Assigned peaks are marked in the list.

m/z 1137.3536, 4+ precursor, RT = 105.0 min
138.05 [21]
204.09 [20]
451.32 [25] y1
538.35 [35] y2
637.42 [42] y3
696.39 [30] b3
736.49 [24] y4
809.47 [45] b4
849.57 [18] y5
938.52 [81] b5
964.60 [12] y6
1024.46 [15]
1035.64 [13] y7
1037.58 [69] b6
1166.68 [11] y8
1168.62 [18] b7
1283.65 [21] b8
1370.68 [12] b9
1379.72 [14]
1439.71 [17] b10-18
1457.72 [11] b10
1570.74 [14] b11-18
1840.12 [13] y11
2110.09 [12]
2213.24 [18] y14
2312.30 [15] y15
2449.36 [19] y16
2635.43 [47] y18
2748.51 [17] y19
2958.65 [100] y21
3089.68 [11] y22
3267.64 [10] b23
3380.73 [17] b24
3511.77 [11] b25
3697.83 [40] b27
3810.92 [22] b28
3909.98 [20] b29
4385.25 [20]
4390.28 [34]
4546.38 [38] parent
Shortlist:
#1 [TMTpro]-DYIIEVMDSSMPLIGEHVEEDK[TMTpro]QLMADLVVSK[TMTpro], probability 99%
Calculated mass: 4545.3878 Da
Mass error: -0.6 ppm
Share of listed intensity explained: 87%
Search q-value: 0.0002
Taxon: Rattus norvegicus
Measured neutral mass: 4545.385 Da
Residues whose order the peaks leave open: D1-I3, P12-L13, G15-E16, E19-D21, K22-Q23

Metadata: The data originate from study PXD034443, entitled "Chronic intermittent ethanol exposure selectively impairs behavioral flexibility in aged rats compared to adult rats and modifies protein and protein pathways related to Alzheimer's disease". The sample derives from Rattus norvegicus. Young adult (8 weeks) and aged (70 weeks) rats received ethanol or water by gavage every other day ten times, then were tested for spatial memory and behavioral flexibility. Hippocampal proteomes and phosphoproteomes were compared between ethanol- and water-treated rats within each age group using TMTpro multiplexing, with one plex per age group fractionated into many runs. Conditions of this sample: material: hippocampus; time: young adult (8 weeks old at start); tmt mix: ethanol gavage and water gavage rats; fraction: 24. The protease used was trypsin. The mass spectrometer used for acquisition was Q Exactive HF.